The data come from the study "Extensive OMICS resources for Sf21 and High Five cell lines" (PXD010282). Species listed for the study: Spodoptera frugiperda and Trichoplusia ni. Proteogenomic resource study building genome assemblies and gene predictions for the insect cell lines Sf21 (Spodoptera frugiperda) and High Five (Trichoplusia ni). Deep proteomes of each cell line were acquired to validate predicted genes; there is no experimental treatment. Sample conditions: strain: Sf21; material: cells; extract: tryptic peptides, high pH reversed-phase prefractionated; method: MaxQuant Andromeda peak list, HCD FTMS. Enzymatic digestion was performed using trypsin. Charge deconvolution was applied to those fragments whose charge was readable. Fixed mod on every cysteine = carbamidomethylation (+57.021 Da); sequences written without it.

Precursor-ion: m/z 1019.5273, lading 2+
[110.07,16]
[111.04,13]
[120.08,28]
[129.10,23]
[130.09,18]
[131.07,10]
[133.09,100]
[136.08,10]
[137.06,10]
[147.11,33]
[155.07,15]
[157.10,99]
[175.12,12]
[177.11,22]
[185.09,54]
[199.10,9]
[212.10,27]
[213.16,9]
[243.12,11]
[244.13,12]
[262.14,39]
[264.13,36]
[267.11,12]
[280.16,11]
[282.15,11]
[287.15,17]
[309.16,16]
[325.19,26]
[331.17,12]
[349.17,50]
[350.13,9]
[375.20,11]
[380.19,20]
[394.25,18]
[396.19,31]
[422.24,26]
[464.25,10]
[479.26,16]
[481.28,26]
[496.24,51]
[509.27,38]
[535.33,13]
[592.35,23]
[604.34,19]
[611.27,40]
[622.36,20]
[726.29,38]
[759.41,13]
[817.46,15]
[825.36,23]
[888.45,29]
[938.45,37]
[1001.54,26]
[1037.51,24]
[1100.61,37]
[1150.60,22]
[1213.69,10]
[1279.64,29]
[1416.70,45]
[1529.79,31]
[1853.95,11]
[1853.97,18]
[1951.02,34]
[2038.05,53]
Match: SPPNILHEIVLVDDFSDK 50%; else SPPNLLHEIVLVDDFSDK 50%
Leucine and isoleucine cannot be told apart here.
Measured neutral mass: 2037.040 Da
Fragment matches under the best match:
110.07	immonium H
120.08	immonium F
129.10	y1-H2O
130.09	y1-NH3
147.11	y1
157.10	a2
185.09	b2
212.10	int(PN)
213.16	int(IV)
244.13	y2-H2O
262.14	y2
264.13	b3-H2O
267.11	int(HE)
282.15	b3
309.16	int(PPN)
325.19	int(PNI)
349.17	y3
350.13	int(DFS)
380.19	int(LHE)
396.19	b4
422.24	int(PPNI)
479.26	int(HEIV)
481.28	a5
496.24	y4
509.27	b5
535.33	int(PPNIL)
604.34	b6-H2O
611.27	y5
622.36	b6
726.29	y6
759.41	b7
825.36	y7
888.45	b8
938.45	y8
1001.54	b9
1037.51	y9
1100.61	b10
1150.60	y10
1213.69	b11
1279.64	y11
1416.70	y12
1529.79	y13
1853.97	y16
1951.02	y17
2038.05	precursor